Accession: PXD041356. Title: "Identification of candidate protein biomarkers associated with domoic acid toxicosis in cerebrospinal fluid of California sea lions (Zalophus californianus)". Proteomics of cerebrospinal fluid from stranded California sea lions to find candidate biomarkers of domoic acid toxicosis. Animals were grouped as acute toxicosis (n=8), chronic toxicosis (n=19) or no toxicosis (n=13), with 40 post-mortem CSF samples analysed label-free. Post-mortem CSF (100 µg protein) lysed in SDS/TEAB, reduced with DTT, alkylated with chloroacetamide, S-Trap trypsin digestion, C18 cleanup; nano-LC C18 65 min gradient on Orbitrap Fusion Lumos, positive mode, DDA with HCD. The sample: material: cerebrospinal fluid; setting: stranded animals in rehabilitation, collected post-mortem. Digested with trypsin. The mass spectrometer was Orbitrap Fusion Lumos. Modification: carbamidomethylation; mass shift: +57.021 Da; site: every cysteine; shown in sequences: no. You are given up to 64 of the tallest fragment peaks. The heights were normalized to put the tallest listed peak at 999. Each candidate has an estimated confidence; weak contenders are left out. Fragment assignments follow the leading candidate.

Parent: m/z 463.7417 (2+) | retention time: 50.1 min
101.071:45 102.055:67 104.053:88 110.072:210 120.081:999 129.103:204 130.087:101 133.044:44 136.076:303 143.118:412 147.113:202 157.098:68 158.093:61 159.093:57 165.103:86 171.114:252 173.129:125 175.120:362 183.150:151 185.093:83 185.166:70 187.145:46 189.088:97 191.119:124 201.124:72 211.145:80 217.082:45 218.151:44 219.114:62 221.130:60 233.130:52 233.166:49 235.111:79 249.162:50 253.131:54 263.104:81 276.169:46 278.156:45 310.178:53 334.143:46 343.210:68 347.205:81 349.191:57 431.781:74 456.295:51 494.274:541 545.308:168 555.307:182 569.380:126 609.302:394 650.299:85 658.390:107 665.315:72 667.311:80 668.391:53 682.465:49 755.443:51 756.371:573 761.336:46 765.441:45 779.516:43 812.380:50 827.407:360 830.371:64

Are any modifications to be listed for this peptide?
No, none to report.

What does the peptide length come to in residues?
8 residues in total.

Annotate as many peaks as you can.
y1 +R (175.120), y2 +T (276.169), y3 +A (347.205), y4 +F (494.274), y5 +D (609.302), y6 +F (756.371), y7 +A (827.407), b2 +VA (171.114), y1-NH3 (158.093), a2 (143.118), int. AF-CO (191.119), int. AF (219.114), int. FD-CO (235.111), int. FD (263.104), int. AFD (334.143), immonium F (120.081)

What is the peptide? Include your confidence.
VAFDFATR, 0.99

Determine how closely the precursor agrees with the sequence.
The calculated m/z equals 463.7402; accordingly, the error equals +3.3 ppm.

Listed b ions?
b2.

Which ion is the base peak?
The peak at m/z 120.081 comes from immonium F, that is, the immonium ion of phenylalanine.

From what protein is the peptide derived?
Isobutyryl-CoA dehydrogenase, mitochondrial (ACAD8, A0A6J2BT63), residues 59 to 66.